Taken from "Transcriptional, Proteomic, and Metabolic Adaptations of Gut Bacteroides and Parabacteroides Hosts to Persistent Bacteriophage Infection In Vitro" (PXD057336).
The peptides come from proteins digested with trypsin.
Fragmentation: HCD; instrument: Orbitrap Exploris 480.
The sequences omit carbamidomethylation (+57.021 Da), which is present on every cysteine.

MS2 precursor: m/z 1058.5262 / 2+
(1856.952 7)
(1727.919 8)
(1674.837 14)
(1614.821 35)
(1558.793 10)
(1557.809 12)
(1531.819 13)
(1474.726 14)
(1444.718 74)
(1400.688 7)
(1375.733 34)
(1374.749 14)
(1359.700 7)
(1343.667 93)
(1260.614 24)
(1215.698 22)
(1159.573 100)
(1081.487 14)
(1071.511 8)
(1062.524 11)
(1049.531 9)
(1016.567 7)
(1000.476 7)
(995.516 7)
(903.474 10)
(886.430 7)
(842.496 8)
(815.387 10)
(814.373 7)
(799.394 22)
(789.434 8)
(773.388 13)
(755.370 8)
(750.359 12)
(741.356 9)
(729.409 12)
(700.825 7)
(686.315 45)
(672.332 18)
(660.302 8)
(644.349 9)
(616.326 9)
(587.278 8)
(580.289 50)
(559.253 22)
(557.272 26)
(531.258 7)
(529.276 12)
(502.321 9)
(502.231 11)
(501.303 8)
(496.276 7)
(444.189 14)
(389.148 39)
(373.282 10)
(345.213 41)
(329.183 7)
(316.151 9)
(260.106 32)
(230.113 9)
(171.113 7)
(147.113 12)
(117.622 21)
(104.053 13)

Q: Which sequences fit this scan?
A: MQELGITPDDINSIDDIVK (prob. 0.99)

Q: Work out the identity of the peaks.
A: [(104.053, "imm. M"), (147.113, "y1+"), (260.106, "b2+"), (316.151, "internal SID"), (389.148, "b3+"), (502.231, "b4+"), (531.258, "a5+"), (559.253, "b5+"), (672.332, "b6+"), (755.370, "b7-H2O+"), (773.388, "b7+"), (789.434, "y7+"), (799.394, "y15-NH3++"), (903.474, "y8+"), (1016.567, "y9+"), (1049.531, "parent-H2O++"), (1343.667, "y12+"), (1444.718, "y13+"), (1557.809, "y14+"), (1614.821, "y15+"), (1727.919, "y16+"), (1856.952, "y17+")]
Likely interfering peptide: QATSAQVEANASQNVSIDVTPPANVEAGNYK, 3+, precursor 1058.51. Ions: b6+ 587.278, b8+ 815.387, b9+ 886.430, y10+ 1062.524, b11+ 1071.511, y11+ 1159.573, y12+ 1260.614, y16+ 1674.837